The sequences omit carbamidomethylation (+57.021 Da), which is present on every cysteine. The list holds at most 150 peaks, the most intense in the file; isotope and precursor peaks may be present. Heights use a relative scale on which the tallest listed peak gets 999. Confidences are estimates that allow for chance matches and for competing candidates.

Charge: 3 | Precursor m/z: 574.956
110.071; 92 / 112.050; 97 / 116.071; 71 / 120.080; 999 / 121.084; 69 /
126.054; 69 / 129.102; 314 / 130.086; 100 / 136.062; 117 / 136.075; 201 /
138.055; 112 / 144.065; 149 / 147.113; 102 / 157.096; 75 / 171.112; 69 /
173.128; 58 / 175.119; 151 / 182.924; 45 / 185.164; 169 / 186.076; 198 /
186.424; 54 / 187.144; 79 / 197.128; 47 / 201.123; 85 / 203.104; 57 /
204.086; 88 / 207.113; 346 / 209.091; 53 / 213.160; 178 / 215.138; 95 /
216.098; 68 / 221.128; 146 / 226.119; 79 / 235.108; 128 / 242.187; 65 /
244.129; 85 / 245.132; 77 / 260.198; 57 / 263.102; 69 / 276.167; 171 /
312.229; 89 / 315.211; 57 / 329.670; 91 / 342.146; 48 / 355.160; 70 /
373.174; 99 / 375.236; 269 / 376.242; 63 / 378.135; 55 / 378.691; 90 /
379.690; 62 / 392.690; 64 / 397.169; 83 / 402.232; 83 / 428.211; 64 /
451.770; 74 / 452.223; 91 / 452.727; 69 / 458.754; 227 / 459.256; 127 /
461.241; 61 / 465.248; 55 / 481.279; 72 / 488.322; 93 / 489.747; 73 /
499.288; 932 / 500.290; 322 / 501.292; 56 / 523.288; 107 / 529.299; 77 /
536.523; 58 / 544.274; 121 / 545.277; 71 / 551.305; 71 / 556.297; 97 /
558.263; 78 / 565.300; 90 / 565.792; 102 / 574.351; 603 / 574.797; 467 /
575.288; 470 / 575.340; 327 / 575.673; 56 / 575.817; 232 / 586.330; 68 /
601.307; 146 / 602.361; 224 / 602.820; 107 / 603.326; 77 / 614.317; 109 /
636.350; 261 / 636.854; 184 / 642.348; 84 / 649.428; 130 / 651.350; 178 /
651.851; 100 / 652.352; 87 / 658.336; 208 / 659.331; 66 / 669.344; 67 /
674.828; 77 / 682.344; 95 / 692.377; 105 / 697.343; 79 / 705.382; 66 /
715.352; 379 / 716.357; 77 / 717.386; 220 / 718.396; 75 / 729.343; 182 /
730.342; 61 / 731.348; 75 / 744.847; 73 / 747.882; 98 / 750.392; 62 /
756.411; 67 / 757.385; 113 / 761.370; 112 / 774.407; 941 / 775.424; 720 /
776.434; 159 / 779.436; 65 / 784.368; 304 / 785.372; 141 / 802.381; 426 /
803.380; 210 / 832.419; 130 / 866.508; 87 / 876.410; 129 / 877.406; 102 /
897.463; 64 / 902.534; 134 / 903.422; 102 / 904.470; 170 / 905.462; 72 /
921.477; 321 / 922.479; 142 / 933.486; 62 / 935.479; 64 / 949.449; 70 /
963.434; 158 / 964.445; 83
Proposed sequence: RSVGGSGGGSFGDNLVTR 0.99
Modified residues: none
Formula: C70H115N25O26
Theoretical neutral mass: 1721.8445 Da
Share of listed intensity explained: 33%
Backbone bonds with an ion: 12 of 17
Source protein: Prelamin-A/C (LMNA, P02545)
Taxon: Homo sapiens
Observed mass: 1721.846 Da
Peak identities: 175.119 [y1 +R]; 276.167 [y2 +T]; 375.236 [y3 +V]; 488.322 [y4 +L]; 602.361 [y5 +N]; 717.386 [y6 +D]; 774.407 [y7 +G]; 921.477 [y8 +F]; 461.241 [y8 2+]; 544.274 [b6]; 601.307 [b7 +G]; 658.336 [b8 +G]; 329.670 [b8 2+]; 715.352 [b9 +G]; 802.381 [b10 +S]; 949.449 [b11 +F]; 674.828 [b15 2+]; 756.411 [y7-H2O]; 757.385 [y7-NH3]; 904.470 [y8-NH3]; 731.348 [y16-H2O 2+]; 697.343 [b9-H2O]; 784.368 [b10-H2O]; 392.690 [b10-H2O 2+]; 315.211 [a3]; 226.119 [int. SVG-H2O]; 244.129 [int. SVG]; 120.080 [imm(F)]; 121.084 [imm(F) isotope]; 376.242 [y3 isotope]; 545.277 [b6 isotope]; 716.357 [b9 isotope]; 785.372 [b10-H2O isotope]; 803.380 [b10 isotope]; 922.479 [y8 isotope]

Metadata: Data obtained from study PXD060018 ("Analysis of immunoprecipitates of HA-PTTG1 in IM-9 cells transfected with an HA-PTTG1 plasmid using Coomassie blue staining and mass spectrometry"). This sample is of Homo sapiens origin. enzyme=trypsin. Acquired on LTQ Orbitrap with HCD.